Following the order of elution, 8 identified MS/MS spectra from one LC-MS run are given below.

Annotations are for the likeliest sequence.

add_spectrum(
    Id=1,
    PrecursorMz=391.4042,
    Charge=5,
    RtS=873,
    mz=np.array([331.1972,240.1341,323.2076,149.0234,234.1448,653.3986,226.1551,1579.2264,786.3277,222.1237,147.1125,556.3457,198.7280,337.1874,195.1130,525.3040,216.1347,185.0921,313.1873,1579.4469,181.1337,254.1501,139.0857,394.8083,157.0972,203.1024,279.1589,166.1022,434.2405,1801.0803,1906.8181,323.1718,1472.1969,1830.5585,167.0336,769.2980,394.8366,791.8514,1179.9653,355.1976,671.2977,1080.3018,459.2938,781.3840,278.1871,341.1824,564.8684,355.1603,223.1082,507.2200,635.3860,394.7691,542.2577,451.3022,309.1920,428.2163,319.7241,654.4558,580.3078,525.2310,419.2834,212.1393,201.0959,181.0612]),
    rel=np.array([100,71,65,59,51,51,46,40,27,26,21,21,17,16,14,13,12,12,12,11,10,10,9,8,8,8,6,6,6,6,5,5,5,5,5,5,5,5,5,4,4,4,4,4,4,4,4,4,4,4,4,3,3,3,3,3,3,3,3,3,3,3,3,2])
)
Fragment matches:
ion	m/z
y(1)+ +K	147.1125
y(2)+ +S	234.1448
y(3)+ +P	331.1972
y(3)++	166.1022
y(4)+ +K	459.2938
y(5)+ +P	556.3457
y(6)+ +P	653.3986
b(3)+ +EKP	355.1976
y(2)-H2O+	216.1347
y(3)-H2O+	313.1873
y(3)-H2O++	157.0972
y(6)-H2O+	635.3860
b(2)-H2O+	240.1341
b(3)-H2O+	337.1874
b(5)-H2O+	580.3078
b(7)-H2O+	781.3840
internal PS	185.0921
internal PP	195.1130
internal KP	226.1551
internal KPP	323.2076
internal PKD	341.1824
internal PKDS	428.2163
internal KPPK	451.3022
internal PKDSN	542.2577
internal PKDSNE	671.2977
First choice: EKPKDSNEDEKPPKPSK (90%)

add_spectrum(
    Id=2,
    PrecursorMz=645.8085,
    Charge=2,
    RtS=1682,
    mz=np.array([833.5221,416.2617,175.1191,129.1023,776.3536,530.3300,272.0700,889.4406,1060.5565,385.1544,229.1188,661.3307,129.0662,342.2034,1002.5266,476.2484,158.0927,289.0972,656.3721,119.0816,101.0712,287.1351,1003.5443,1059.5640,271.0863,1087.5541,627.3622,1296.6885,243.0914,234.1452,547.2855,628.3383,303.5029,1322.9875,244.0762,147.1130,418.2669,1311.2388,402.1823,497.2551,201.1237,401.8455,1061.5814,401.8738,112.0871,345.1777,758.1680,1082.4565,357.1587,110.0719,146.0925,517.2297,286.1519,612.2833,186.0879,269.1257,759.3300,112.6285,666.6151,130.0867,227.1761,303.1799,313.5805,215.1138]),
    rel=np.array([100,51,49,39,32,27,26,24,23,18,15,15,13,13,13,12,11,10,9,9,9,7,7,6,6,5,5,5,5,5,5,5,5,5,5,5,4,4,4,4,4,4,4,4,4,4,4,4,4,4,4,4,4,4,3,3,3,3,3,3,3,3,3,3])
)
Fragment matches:
ion	m/z
y(1)+ +K	147.1130
y(2)+ +S	234.1452
y(4)+ +NQ	476.2484
y(5)+ +A	547.2855
y(6)+ +N	661.3307
y(7)+ +D	776.3536
y(8)+ +L	889.4406
y(9)+ +L	1002.5266
b(2)+ +QC(+57.02)	289.0972
b(3)+ +L	402.1823
y(1)-H2O+	129.1023
y(1)-NH3+	130.0867
y(3)-NH3+	345.1777
y(7)-NH3+	759.3300
b(2)-H2O+	271.0863
b(2)-NH3+	272.0700
b(3)-NH3+	385.1544
b(4)-H2O+	497.2551
b(5)-H2O+	612.2833
a(1)+	101.0712
internal LLD	342.2034
First choice: QC(+57.02)LLDNANQSK (99%)

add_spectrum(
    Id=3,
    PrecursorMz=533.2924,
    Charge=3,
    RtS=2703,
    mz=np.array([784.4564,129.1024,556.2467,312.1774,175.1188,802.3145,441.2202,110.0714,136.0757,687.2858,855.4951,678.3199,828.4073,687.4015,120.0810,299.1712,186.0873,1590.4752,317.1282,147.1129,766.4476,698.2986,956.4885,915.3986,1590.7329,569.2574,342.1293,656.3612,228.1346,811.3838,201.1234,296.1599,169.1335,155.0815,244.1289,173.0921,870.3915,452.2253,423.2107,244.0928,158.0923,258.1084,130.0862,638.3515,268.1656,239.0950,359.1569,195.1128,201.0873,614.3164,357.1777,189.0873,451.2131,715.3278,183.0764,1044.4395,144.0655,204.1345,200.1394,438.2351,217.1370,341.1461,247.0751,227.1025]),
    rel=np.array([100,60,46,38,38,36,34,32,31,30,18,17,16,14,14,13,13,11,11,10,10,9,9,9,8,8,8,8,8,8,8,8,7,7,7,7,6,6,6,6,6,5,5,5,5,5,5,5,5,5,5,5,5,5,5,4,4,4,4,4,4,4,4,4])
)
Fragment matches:
ion	m/z
y(1)+ +K	147.1129
y(6)+	687.4015
y(7)+ +P	784.4564
y(8)+ +A	855.4951
b(2)+ +EA	201.0873
y(1)-H2O+	129.1024
y(1)-NH3+	130.0862
y(7)-H2O+	766.4476
b(2)-H2O+	183.0764
b(3)-H2O+	296.1599
a(2)+	173.0921
internal ANL	299.1712
internal MAN	317.1282
internal PPKD	438.2351
internal PPKDLS	638.3515
First choice: EAIMANLAPPKDLSK (90%)
Probable co-eluting peptide: KDDLNELKQELDMDEHR, charge 4, m/z 532.76; its peaks: y(1)+ 175.1188, b(2)+ 244.1289, y(2)+ 312.1774, b(3)+ 359.1569, y(3)+ 441.2202, y(4)+ 556.2467, y(5)+ 687.2858, b(6)+ 715.3278, y(6)+ 802.3145, b(7)+ 828.4073, y(7)+ 915.3986, y(8)+ 1044.4395

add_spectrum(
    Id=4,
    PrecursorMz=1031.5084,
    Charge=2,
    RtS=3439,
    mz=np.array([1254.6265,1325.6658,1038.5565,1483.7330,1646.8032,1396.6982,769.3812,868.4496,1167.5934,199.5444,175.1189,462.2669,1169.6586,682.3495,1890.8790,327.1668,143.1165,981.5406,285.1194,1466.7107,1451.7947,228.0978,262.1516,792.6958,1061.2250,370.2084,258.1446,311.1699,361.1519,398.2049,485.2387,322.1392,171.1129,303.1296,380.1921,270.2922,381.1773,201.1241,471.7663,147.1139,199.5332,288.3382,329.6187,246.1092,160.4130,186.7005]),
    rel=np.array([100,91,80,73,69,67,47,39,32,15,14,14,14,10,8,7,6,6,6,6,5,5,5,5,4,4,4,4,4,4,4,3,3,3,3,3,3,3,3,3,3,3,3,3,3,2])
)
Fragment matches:
ion	m/z
y(1)+ +R	175.1189
y(2)+ +S	262.1516
y(4)+ +SL	462.2669
y(6)+ +GY	682.3495
y(7)+ +S	769.3812
y(8)+ +V	868.4496
y(9)+ +I	981.5406
y(10)+ +G	1038.5565
y(11)+ +E	1167.5934
y(12)+ +S	1254.6265
y(13)+ +A	1325.6658
y(14)+ +A	1396.6982
y(15)+ +S	1483.7330
y(16)+ +Y	1646.8032
b(2)+ +GI	171.1129
b(3)+ +S	258.1446
y(15)-NH3+	1466.7107
b(4)-H2O+	327.1668
b(5)-H2O+	398.2049
a(2)+	143.1165
internal IS	201.1241
internal SSA-H2O	228.0978
internal SSA	246.1092
internal SAY	322.1392
First choice: GISSAYSAASEGIVSGYSLSR (99%)

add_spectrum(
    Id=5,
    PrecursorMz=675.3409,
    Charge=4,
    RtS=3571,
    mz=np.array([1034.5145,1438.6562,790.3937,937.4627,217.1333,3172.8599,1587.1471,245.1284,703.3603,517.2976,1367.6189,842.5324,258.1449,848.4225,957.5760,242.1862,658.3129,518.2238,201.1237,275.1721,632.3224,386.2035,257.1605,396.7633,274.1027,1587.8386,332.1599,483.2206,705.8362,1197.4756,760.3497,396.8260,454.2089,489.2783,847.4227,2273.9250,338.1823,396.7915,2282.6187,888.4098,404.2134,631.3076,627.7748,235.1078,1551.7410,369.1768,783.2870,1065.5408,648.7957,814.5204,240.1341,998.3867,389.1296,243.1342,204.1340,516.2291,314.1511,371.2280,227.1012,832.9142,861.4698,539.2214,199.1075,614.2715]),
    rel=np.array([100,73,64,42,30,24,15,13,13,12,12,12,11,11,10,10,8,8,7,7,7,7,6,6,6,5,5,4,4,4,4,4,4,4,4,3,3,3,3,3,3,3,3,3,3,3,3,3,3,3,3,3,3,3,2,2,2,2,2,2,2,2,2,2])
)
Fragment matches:
ion	m/z
y(2)+ +QK	275.1721
y(3)+ +E	404.2134
y(4)+ +L	517.2976
y(5)+ +D	632.3224
y(6)+ +A	703.3603
y(7)+ +S	790.3937
y(8)+ +F	937.4627
y(9)+ +P	1034.5145
b(2)+ +IK	242.1862
b(3)+ +E	371.2280
b(6)++ +WVD	386.2035
b(11)++	648.7957
b(12)+ +A	1367.6189
b(13)+ +A	1438.6562
b(14)+ +I	1551.7410
b(15)++ +I	832.9142
y(2)-H2O+	257.1605
y(2)-NH3+	258.1449
internal PF-CO	217.1333
internal FS	235.1078
internal LE	243.1342
internal PF	245.1284
internal SAD	274.1027
internal PFS-H2O	314.1511
internal PFS	332.1599
internal PFSAD	518.2238
internal PFSADL	631.3076
First choice: IKEWVDEHDSGAAIIPFSADLEQK (99%)

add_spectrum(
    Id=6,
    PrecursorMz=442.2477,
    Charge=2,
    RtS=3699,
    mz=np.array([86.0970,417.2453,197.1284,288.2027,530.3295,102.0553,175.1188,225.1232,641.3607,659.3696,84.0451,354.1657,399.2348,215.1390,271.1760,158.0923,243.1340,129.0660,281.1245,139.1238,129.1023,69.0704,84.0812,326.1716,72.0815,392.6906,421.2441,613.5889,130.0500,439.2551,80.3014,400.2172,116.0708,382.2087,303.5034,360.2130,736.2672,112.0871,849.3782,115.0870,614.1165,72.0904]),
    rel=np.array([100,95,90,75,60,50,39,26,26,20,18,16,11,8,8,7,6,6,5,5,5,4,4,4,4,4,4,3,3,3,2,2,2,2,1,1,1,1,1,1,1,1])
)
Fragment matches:
ion	m/z
y(1)+ +R	175.1188
y(2)+ +I	288.2027
y(3)+ +E	417.2453
y(4)+ +I	530.3295
y(5)+ +E	659.3696
b(2)+ +(-17.03)-QL	225.1232
b(3)+ +E	354.1657
y(1)-NH3+	158.0923
y(2)-NH3+	271.1760
y(3)-H2O+	399.2348
y(3)-NH3+	400.2172
y(5)-H2O+	641.3607
a(1)+	84.0451
a(2)+	197.1284
a(3)+	326.1716
internal LE-CO	215.1390
internal LE	243.1340
imm(L/I)	86.0970
imm(E)	102.0553
imm(R-NH3)	112.0871
First choice: (-17.03)-QLEIEIR (99%)

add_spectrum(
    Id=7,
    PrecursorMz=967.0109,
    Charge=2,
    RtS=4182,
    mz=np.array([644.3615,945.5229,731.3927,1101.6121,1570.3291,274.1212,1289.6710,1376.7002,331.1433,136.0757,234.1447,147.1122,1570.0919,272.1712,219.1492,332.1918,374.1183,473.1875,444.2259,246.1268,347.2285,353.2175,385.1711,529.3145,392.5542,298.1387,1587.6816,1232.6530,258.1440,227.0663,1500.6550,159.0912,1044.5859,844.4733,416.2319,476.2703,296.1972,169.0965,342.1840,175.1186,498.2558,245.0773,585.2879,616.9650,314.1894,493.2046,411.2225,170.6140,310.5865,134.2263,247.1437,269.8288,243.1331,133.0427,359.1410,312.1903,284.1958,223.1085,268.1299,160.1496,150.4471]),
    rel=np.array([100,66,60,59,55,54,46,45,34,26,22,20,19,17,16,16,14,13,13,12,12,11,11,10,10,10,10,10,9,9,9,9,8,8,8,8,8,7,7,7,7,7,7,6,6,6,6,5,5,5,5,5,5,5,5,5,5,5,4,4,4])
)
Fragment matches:
ion	m/z
y(1)+ +K	147.1122
y(2)+ +S	234.1447
y(3)+ +L	347.2285
y(4)+ +E	476.2703
y(6)+ +PA	644.3615
y(7)+ +S	731.3927
y(8)+ +L	844.4733
y(9)+ +T	945.5229
y(10)+ +V	1044.5859
y(11)+ +G	1101.6121
y(12)+ +M	1232.6530
y(14)+ +SG	1376.7002
b(2)+ +LC(+57.02)	274.1212
b(4)+ +LG	444.2259
a(2)+	246.1268
a(4)+	416.2319
internal PA	169.0965
internal EL	243.1331
internal GLS	258.1440
internal LGL	284.1958
internal PAE	298.1387
internal C(+57.02)LG	331.1433
internal SPAE	385.1711
internal PAEL	411.2225
internal PAELS	498.2558
imm(C(cam))	133.0427
First choice: LC(+57.02)LGLSGMGVTLSPAELSK (99%)

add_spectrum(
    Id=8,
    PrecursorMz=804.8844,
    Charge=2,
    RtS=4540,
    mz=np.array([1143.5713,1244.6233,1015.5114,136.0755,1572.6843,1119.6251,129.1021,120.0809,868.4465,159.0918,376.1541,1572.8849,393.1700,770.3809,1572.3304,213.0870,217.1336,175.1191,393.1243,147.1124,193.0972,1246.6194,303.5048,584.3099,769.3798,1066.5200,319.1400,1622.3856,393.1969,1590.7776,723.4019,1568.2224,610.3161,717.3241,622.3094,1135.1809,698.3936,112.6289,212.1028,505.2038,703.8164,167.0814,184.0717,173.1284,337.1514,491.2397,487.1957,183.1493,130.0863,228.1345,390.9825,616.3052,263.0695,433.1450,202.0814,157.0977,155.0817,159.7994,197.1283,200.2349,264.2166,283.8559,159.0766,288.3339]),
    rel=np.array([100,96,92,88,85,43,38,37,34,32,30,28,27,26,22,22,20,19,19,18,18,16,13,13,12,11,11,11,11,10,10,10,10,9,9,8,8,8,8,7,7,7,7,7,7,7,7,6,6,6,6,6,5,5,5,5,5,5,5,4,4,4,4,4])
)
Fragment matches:
ion	m/z
y(1)+ +R	175.1191
y(4)+ +NFW	622.3094
y(5)+ +F	769.3798
y(6)+ +V	868.4465
y(7)+ +F	1015.5114
y(9)+ +GA	1143.5713
y(10)+ +T	1244.6233
b(3)+ +GSG	202.0814
y(3)-NH3+	491.2397
b(3)-H2O+	184.0717
b(6)-H2O+	505.2038
internal TG	159.0766
imm(F)	120.0809
imm(Y)	136.0755
imm(W)	159.0918
First choice: GSGYTGAFVFNFWR (99%)

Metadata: Sample source (organism): Schistosoma mansoni. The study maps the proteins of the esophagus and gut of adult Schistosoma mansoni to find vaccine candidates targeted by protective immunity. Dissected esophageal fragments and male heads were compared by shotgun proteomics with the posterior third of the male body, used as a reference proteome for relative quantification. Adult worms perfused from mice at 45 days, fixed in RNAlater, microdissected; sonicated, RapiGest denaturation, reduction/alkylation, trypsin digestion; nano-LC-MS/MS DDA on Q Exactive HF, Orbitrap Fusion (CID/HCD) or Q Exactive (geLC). Conditions of this sample: material: esophageal fragment; time: adult, 45 days after mouse infection. Protease: trypsin.